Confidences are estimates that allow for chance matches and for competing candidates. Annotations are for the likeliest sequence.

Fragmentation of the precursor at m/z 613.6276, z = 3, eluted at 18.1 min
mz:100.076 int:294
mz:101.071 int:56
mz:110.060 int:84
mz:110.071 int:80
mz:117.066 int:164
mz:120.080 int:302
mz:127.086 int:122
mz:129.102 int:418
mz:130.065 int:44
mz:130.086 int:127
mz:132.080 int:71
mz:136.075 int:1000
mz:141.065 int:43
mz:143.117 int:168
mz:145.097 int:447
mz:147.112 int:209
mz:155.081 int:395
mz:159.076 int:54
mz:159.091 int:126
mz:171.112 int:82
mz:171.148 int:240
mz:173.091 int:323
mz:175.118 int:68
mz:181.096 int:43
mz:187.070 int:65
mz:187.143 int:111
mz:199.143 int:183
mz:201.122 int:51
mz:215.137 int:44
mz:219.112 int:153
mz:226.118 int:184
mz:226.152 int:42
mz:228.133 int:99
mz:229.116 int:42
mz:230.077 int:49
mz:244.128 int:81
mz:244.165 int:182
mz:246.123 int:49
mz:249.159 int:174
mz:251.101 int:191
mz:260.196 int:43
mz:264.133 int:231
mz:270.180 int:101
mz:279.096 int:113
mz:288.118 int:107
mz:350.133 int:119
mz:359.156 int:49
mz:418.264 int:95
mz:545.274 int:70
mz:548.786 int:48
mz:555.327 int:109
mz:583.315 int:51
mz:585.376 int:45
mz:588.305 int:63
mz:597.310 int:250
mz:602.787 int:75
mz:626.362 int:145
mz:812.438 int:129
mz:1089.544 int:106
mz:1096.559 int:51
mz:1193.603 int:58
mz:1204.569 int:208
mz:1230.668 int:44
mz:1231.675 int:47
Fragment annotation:
| m/z | ion |
|---|---|
| 110.07 | imm H |
| 129.10 | y1-H2O |
| 130.09 | y1-NH3 |
| 136.08 | imm Y |
| 141.07 | int. SA-H2O |
| 145.10 | a2 |
| 147.11 | y1 |
| 155.08 | b2-H2O |
| 159.08 | int. SA |
| 159.09 | imm W |
| 173.09 | b2 |
| 187.07 | int. AD |
| 201.12 | y4-NH3^2 |
| 226.12 | b3-H2O |
| 229.12 | int. ID |
| 230.08 | int. DGG |
| 244.13 | b3 |
| 251.10 | int. DY-CO |
| 260.20 | y2 |
| 279.10 | int. DY |
| 288.12 | int. TAD |
| 350.13 | int. ADY |
| 359.16 | b4 |
| 418.26 | y4 |
| 545.27 | y10^2 |
| 555.33 | y5 |
| 602.79 | y11^2 |
| 626.36 | y6 |
| 812.44 | y7 |
| 1089.54 | y10 |
| 1204.57 | y11 |
Interpretation: ATADYIDGGYWAHSAIK
Est. probability: 0.99
Other possibilities: n/a
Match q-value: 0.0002 | Precursor neutral mass: 1837.861 Da | Residues whose order the peaks leave open: A1-T2, Y5-I6, G8-Y10, S14-A15

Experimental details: The protease here was trypsin. The peptide ions were fragmented by HCD; the mass spectrometer was Q Exactive HF.